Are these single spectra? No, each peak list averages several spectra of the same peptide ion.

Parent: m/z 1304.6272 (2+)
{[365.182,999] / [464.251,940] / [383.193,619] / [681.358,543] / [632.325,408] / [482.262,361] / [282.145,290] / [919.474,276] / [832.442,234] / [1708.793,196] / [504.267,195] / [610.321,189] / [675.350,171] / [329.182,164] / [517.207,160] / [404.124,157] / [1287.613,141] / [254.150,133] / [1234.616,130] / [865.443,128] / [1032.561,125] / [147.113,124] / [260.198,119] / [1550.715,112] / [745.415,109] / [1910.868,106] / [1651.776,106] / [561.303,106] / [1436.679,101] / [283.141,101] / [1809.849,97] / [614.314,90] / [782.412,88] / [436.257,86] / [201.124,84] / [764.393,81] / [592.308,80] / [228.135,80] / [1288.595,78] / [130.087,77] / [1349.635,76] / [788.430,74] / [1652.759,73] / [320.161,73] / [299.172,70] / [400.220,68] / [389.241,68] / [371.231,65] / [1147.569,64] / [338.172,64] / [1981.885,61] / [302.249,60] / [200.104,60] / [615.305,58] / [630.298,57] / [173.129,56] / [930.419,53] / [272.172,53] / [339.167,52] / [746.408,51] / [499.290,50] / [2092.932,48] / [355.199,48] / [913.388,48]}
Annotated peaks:
- b6-NH3, 681.358
- y5, 632.325
- y8, 919.474
- y7, 832.442
- y16, 1708.793
- y4, 504.267
- b5-NH3, 610.321
- int TVQ, 329.182
- y11, 1234.616
- y9, 1032.561
- y1, 147.113
- y2, 260.198
- y14, 1550.715
- y6, 745.415
- y18, 1910.868
- y15, 1651.776
- y13, 1436.679
- y17, 1809.849
- y5-H2O, 614.314
- int TV, 201.124
- int VQ, 228.135
- y1-NH3, 130.087
- y12, 1349.635
- y15 M+1, 1652.759
- int VQA, 299.172
- int TVQA, 400.220
- y3, 389.241
- y3-H2O, 371.231
- y10, 1147.569
- y19, 1981.885
- int QA, 200.104
- y5-NH3, 615.305
- int TV-CO, 173.129
- y6 M+1, 746.408
- y20-NH3, 2092.932
Possible peptides:
1. [+56.0262]-ELTVQATTGTNSDSDLSSIQDEIK | firm, 99%
Modified residues: propionylation on the N-terminus; Intensity explained: 46%; Bond coverage: 19 of 23; Order not fixed by the main ion series: E1-Q5

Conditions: Source species: Escherichia coli. Which fragmentation method? HCD.